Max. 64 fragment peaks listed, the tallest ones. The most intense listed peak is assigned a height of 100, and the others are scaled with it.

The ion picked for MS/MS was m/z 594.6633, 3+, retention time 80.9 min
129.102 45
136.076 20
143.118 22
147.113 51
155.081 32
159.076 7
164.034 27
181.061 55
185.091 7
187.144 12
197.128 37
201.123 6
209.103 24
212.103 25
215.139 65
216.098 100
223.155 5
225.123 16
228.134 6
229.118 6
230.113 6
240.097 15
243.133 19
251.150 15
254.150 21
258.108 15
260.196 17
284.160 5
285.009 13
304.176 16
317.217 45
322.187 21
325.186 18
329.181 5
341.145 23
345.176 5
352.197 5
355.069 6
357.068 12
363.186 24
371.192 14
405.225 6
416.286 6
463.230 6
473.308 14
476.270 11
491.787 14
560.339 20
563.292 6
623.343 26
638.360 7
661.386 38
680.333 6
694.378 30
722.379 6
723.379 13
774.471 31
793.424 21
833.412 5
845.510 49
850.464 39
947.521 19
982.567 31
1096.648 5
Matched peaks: [(147.113, "y1 +K"), (260.196, "y2 +L"), (317.217, "y3 +G"), (416.286, "y4 +V"), (473.308, "y5 +G"), (560.339, "y6 +S"), (661.386, "y7 +T"), (774.471, "y8 +I"), (845.510, "y9 +A"), (982.567, "y10 +H"), (491.787, "y10²⁺"), (216.098, "b2 +SQ"), (329.181, "b3 +L"), (129.102, "y1-H2O"), (322.187, "int(LHA)"), (345.176, "int(TSGV)"), (352.197, "int(TLH)"), (371.192, "int(QLE)")]
Suggested sequence: SQLEQTLHAITSGVGLK, 99%
Modifications: none | Molecular formula: C77H132N22O26 | Bonds covered: 12 of 16 | Protein's organism: Saccharomyces cerevisiae | Specificity: one end was not made by the enzyme | Order not fixed by the main ion series: S1-Q2, E4-L7

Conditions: Biological source: Saccharomyces cerevisiae. Sample details: medium: YPD. Digest: trypsin. Instrument = Q Exactive HF.